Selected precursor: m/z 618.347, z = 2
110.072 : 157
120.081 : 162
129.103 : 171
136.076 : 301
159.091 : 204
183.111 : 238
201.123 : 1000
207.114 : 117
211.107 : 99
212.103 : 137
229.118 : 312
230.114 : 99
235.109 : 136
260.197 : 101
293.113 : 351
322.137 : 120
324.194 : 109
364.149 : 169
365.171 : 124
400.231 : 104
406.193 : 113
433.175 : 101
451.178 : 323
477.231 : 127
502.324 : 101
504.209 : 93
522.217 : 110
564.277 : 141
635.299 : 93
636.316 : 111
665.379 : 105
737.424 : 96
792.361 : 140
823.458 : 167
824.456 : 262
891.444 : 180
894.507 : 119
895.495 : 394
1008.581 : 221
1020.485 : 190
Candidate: EVIASAYEIIK - 0.99
Elemental formula: C57H94N12O18 | Matched intensity: 42% | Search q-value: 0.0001 | From protein: L-lactate dehydrogenase (LDHAL6B, G1TZK5) | Position in protein: 279-289 | Organism: Oryctolagus cuniculus | Measured neutral mass: 1234.679 Da
Interpreted peaks: 129.103 y1-H2O+ | 136.076 imm(Y) | 201.123 a2+ | 211.107 b2-H2O+ | 212.103 ASA-H2O internal | 229.118 b2+ | 230.114 ASA internal | 260.197 y2+ | 322.137 SAY internal | 324.194 b3-H2O+ | 364.149 AYE internal | 477.231 AYEI internal | 502.324 y4+ | 665.379 y5+ | 823.458 y7+

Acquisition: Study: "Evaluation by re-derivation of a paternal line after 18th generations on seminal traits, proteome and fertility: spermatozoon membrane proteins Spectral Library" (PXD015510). The specimen is from Oryctolagus cuniculus cuniculus. Experimental condition: strain: paternal line R; material: spermatozoa. Protein cleavage by trypsin. Analysis was carried out on TripleTOF 5600.